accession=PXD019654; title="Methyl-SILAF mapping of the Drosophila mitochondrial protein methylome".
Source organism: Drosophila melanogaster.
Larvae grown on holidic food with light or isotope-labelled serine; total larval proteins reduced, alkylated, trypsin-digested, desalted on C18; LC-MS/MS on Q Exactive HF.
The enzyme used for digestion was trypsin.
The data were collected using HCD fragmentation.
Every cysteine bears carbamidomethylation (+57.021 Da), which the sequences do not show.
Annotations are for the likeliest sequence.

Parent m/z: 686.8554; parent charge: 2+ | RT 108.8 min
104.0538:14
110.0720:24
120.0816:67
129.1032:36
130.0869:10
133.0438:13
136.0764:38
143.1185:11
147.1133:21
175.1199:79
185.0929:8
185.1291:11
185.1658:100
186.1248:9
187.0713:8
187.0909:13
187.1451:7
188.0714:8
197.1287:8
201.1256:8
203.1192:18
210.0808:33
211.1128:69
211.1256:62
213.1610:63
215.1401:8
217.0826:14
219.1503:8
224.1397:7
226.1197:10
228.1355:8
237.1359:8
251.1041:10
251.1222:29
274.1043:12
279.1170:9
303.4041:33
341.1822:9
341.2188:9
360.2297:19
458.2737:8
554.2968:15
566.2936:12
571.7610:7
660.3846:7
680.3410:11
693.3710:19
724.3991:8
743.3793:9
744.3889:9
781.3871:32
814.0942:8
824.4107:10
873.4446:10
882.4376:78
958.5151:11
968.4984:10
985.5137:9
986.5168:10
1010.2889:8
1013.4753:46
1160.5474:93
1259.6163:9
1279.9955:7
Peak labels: a2 = 185.1658; y9 = 1160.5474; y1 = 175.1199; y7 = 882.4376; imm(F) = 120.0816; b2 = 213.1610; y8 = 1013.4753; imm(Y) = 136.0764; y6 = 781.3871; int(FM-CO) = 251.1222; b3 = 360.2297; b6 = 693.3710; imm(M) = 104.0538; y4 = 566.2936; y5 = 680.3410; y10 = 1259.6163; int(FM) = 279.1170
Plausible peptides:
1. IVFMTTNYIDR - confident
PTMs: none; Molecular formula: C62H97N15O18S; Theoretical neutral mass: 1371.6857 Da; Mass error: +7.7 ppm; Observed mass: 1371.696 Da